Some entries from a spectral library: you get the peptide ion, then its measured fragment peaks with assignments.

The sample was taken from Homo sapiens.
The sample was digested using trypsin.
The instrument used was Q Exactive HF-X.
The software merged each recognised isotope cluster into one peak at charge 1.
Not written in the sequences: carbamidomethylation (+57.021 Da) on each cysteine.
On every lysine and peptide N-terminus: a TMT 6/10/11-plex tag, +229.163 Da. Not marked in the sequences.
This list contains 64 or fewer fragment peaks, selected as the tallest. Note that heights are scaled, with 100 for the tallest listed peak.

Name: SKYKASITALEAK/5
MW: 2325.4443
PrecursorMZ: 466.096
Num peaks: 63
102.055 9 imm E
110.071 2
120.081 2
136.076 2 imm Y
155.082 5 int. TA-18
157.134 1
173.093 1 int. TA
175.119 2
183.077 2
215.140 2 int. IT
224.161 3 y2^2
230.171 16 cleaved tag
243.135 2 int. LE
248.181 1
279.677 1 y3-18^2
337.734 2 b2^2
338.183 2
376.277 38 y1
377.207 1
436.960 1
447.314 41 y2
558.346 10 y3-18
576.357 22 y3
1166.789 1 a4
1194.718 1
1194.784 9 b4
1197.736 3
1237.828 4 a5
1237.842 6
1240.851 3
1265.822 12 b5
1279.814 1
1282.824 4
1307.810 1
1309.818 3
1323.856 2
1324.859 13 a6
1334.842 4 b6-18
1352.853 60 b6
1366.862 3
1380.863 1
1383.872 2
1390.850 2
1393.853 5
1396.914 14
1411.867 8
1437.943 40 a7
1447.933 2 b7-18
1454.907 2
1465.938 39 b7
1478.969 1
1480.898 5
1522.969 28
1538.991 22 a8
1548.975 54 b8-18
1566.986 100 b8
1576.022 1
1593.998 6
1610.028 18 a9
1620.013 12 b9-18
1638.023 45 b9
1723.114 2 a10
1751.104 3 b10
Conf.: almost certain, 99%

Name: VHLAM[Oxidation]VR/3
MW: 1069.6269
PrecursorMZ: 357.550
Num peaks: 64
110.072 100 imm H
112.087 5 imm R-17
115.087 2
116.071 4
119.050 3
120.081 3
136.076 42
138.066 2
142.098 2
155.082 2
155.118 4
156.077 2
157.126 3
157.134 5 int. LA-28
158.093 8 y1-17
159.101 3
166.061 4
173.150 4
175.119 46 y1
175.157 3
183.113 2
185.129 2 int. LA
186.154 2
199.634 2
211.658 3
215.059 13
219.656 54
223.156 4 int. HL-28
230.171 70 cleaved tag
233.653 25 b2^2
234.124 3
239.115 2
247.197 4
248.181 4
251.148 8 int. HL
257.162 8 y2-17
274.188 11 y2
286.010 6
287.007 8
288.007 15
301.244 31 a1
316.219 7
325.714 6 b4^2
329.239 80 b1
340.199 8
344.214 34
376.277 5
380.139 3
401.239 5
411.236 3
415.288 7
421.224 3 y3
428.263 63 y4-64
438.304 15 a2
443.219 8
443.282 10
466.299 66 b2
492.261 9 y4
541.347 19 y5-64
572.263 15
579.384 6 b3
605.345 2 y5
709.322 17
1070.745 3
Conf.: almost certain, 99%

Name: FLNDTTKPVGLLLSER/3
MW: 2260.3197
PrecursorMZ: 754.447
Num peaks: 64
110.072 22
120.081 13 imm F
133.043 4
136.076 8
143.118 4
157.098 9
158.093 4 y1-17
169.134 5
173.150 6
175.119 28 y1
176.160 4
185.093 8
186.153 4
188.160 5
230.171 100 cleaved tag
248.181 7
282.110 5
300.120 11
313.245 5
343.255 4
349.244 7 a1
357.142 14
367.235 4 int. PVGL
374.168 4 y3-17
376.277 22
377.240 16 b1
414.293 8
428.215 13
456.210 4
473.330 10
477.325 9
490.324 7 b2
513.362 5
591.368 10
627.405 7
660.398 4
662.405 12
719.395 16 b4
730.430 5
733.443 10
741.449 14
787.469 7 y7
959.546 4
976.575 5
983.592 10 y9
984.596 12
1049.643 4
1250.755 7 a7
1278.749 16 b7
1503.941 4
1531.893 11 b10
1542.947 14 y12
1616.982 5 a11
1644.979 10 b11
1735.033 5
1758.063 6 b12
1806.069 8
1885.102 5 y15
2033.176 4
2087.191 9
2103.158 6
2105.211 38
2244.314 4
2262.338 50
Conf.: almost certain, 99%

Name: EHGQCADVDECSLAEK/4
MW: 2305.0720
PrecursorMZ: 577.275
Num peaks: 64
102.055 10 imm E
110.072 2 imm H
113.071 4
133.043 10 imm C(cam)
155.082 5
156.124 2
157.061 3
157.134 2
173.093 2
173.129 4
175.119 4
181.061 4
214.108 2
214.258 2
215.103 2 int. DV
230.171 26 cleaved tag
245.078 5 int. DE
248.182 4
285.665 2
314.099 2
347.103 6 int. CAD
359.214 3 b1
376.277 33 y1
400.226 13
428.736 3
473.257 3
473.330 4
477.263 5
487.309 4 y2-18
496.273 7 b2
505.224 2 b7-18^2
505.320 28 y2
553.295 5 b3
574.304 2
612.271 2 b9-18^2
653.359 5 a4
681.354 19 b4
689.442 4 y4
698.380 2
702.392 4
717.401 4
750.375 6
776.475 3 y5
799.445 4
813.390 9 a5
821.412 7
841.385 19 b5
856.466 6
912.423 13 b6
1010.422 8 b7-17
1027.449 100 b7
1098.523 7 a8
1126.519 13 b8
1224.520 4 b9-17
1241.546 44 b9
1370.588 7 b10
1439.611 3
1571.848 14
1572.976 11
1574.856 5
1685.042 4
1729.106 27
1729.975 23
1939.755 2
Conf.: almost certain, 99%